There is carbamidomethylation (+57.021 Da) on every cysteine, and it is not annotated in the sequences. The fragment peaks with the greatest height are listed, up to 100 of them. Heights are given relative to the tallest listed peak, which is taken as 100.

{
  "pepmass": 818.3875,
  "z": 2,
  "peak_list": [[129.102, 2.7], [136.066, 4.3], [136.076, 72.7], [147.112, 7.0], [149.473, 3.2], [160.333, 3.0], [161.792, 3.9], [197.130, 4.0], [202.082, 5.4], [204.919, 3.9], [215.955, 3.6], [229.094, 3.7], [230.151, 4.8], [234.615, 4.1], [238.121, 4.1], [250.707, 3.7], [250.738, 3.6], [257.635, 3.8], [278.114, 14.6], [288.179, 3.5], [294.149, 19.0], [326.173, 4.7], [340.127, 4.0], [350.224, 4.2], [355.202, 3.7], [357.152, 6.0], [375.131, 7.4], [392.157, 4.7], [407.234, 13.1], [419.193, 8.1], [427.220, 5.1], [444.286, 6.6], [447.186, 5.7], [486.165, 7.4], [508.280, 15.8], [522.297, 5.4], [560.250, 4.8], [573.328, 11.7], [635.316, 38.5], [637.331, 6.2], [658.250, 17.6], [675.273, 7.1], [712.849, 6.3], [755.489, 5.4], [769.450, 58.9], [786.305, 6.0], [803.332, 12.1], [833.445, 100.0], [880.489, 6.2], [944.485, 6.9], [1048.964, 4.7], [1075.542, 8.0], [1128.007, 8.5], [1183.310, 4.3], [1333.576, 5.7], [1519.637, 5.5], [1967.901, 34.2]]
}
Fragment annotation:
- y1-H2O, 129.102
- Imm-Y, 136.076
- y1, 147.112
- int(PV), 197.130
- int(NN), 229.094
- y2-CH4SO, 230.151
- int(YN), 278.114
- y2, 294.149
- int(PVE), 326.173
- int(NNQ), 357.152
- int(YNN), 392.157
- y3, 407.234
- a4, 419.193
- int(PVET), 427.220
- b4, 447.186
- y4, 508.280
- y5-CH4SO, 573.328
- y5, 637.331
- b6-NH3, 658.250
- b6, 675.273
- y7-CH4SO, 769.450
- b7-NH3, 786.305
- b7, 803.332
- y7, 833.445
- y8-NH3, 944.485
- y9, 1075.542
Candidate: [Gln->pyro-Glu]-QTAYNNQPVETLM[Oxidation]K, 99%
Mods: cyclisation to pyroglutamate on the N-terminus and oxidation on M13
Explained intensity: 67%
Bond coverage: 9 of 13
Measured neutral mass: 1634.760 Da

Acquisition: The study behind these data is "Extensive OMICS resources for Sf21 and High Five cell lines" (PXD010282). Species listed for the study: Spodoptera frugiperda and Trichoplusia ni. The sample: strain: High Five; material: cells; extract: tryptic peptides, high pH reversed-phase prefractionated; method: MaxQuant Andromeda peak list, HCD FTMS. Protease: trypsin. The software merged each recognised isotope cluster into one peak at charge 1.